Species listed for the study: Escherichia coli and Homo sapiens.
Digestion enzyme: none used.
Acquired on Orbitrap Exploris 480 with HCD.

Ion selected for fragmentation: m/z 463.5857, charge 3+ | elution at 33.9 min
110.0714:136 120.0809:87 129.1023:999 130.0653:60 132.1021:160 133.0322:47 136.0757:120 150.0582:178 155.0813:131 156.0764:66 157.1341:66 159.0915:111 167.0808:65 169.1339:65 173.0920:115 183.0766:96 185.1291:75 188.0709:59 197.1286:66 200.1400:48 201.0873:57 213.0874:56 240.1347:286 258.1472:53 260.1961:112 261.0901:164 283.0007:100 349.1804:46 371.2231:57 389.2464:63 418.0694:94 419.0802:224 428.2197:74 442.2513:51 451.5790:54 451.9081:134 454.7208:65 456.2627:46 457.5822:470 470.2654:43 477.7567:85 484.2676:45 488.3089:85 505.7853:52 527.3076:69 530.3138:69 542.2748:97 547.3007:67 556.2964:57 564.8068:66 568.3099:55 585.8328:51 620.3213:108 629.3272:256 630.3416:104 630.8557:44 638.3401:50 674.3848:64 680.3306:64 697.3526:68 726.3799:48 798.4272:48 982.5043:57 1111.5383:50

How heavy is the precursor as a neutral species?
With 1.00728 as the proton mass, (m/z − 1.00728) × 3 = 1387.735 Da.

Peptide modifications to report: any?
The answer is no.

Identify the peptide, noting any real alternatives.
EAEKKEWVEKL, confident

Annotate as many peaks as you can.
y1 132.1021; y2 260.1961; y4 488.3089; y5 674.3848; y8++ 530.3138; b2 201.0873; b10++ 629.3272; y9-H2O++ 585.8328; b2-H2O 183.0766; b5-H2O 568.3099; b6-H2O 697.3526; b6-H2O++ 349.1804; b8-H2O 982.5043; b9-H2O 1111.5383; b10-H2O++ 620.3213; a2 173.0920; p-H2O+++ 457.5822; imm W 159.0915

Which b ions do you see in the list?
b2 and b10.

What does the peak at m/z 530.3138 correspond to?
The ion at m/z 530.3138 is y8++, corresponding to the last 8 residues (KKEWVEKL), charge 2+.